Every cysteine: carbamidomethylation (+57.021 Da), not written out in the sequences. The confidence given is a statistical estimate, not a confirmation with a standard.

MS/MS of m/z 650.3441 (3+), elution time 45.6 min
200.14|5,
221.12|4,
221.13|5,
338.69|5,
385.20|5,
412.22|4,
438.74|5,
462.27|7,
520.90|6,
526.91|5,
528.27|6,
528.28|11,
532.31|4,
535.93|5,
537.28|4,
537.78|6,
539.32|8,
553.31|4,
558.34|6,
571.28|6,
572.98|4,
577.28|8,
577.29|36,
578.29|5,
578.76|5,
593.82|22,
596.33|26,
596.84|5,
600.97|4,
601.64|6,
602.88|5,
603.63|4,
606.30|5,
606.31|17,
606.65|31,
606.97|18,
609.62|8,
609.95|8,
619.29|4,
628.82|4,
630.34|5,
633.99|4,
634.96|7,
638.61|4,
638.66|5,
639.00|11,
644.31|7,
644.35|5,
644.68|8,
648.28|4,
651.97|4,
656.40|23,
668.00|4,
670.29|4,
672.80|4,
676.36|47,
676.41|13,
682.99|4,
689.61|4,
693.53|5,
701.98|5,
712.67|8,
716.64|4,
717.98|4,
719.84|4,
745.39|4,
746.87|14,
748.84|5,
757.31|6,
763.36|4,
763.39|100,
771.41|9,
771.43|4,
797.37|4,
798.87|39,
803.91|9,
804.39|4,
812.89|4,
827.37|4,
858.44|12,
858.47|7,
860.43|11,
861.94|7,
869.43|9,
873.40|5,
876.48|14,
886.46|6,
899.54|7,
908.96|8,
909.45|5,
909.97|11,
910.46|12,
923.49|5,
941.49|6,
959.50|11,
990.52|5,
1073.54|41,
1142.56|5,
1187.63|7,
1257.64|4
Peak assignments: 763.39 -> y7, 676.36 -> y6, 1073.54 -> b10, 577.29 -> y5, 656.40 -> b6, 593.82 -> b11^2, 876.48 -> y8, 858.44 -> b8, 959.50 -> b9, 539.32 -> b5-H2O, 644.68 -> parent-NH3^3, 858.47 -> y8-H2O, 462.27 -> y4, 537.78 -> y10-NH3^2, 941.49 -> b9-H2O, 528.27 -> b10-H2O^2, 338.69 -> y6^2, 990.52 -> y9, 438.74 -> y8^2, 644.35 -> parent-H2O^3, 745.39 -> y7-H2O, 628.82 -> b12-NH3^2, 537.28 -> b10^2, 771.43 -> b7
Interpretation: KIDSLVDSTNISVDLSSR, 0.99
Mods: none | Matched intensity: 41% | Cleavages seen: 9 of 17 | Protein match: Uncharacterized protein (NEF87_003054, A0ABY6HWD5) | Location: 21-38 | Observed mass: 1948.010 Da | Residues whose order the peaks leave open: K1-V6, L15-R18

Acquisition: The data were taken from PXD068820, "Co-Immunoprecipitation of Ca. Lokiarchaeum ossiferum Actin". The sample analysed here came from Candidatus Lokiarchaeum ossiferum. Conditions of this sample: material: formaldehyde-crosslinked cell lysate; treatment: IgG beads (control); extract: immunoprecipitation, on-bead digest. Digestion protease: trypsin. Instrument: timsTOF HT.